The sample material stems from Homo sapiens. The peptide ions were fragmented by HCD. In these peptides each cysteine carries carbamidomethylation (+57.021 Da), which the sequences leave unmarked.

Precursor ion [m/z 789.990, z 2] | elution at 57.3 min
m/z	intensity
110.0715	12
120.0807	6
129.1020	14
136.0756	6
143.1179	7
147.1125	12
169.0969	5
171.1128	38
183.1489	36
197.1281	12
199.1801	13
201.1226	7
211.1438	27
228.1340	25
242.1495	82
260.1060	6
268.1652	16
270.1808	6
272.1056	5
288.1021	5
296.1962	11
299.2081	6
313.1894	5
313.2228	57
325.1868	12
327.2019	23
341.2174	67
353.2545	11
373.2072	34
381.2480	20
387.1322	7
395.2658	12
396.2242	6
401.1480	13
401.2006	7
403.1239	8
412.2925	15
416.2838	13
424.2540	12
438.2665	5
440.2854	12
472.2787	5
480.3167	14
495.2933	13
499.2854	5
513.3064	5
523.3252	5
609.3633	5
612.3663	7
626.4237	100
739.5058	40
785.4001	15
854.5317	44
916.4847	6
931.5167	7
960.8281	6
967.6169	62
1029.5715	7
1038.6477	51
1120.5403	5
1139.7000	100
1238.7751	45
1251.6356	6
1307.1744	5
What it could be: {"LGAVVTAIDIPLGLVK": 0.90}
Calculated monoisotopic mass: 1577.9756 Da; Explained intensity: 76%; Cleavages seen: 11 of 15; Protein match: Zinc finger FYVE domain-containing protein 1 (ZFYVE1, Q9HBF4); Residues: 689-704; Taxon: Homo sapiens; Neutral mass: 1577.965 Da
Ion assignments: 1139.70 (y_11), 626.42 (y_6), 242.15 (b_3), 341.22 (b_4), 967.62 (y_9), 313.22 (a_4), 1038.65 (y_10), 1238.78 (y_12), 854.53 (y_8), 739.51 (y_7), 171.11 (b_2), 183.15 (int IP-CO), 211.14 (int IP), 228.13 (int GAV), 327.20 (int GAVV), 381.25 (int IPLG), 268.17 (int PLG), 412.29 (a_5), 129.10 (y_1-H2O), 480.32 (int PLGLV), 416.28 (y_4), 147.11 (y_1), 440.29 (b_5), 201.12 (int VT), 401.20 (int TAID), 143.12 (a_2), 612.37 (b_7), 270.18 (int AVV), 523.33 (b_6-H2O)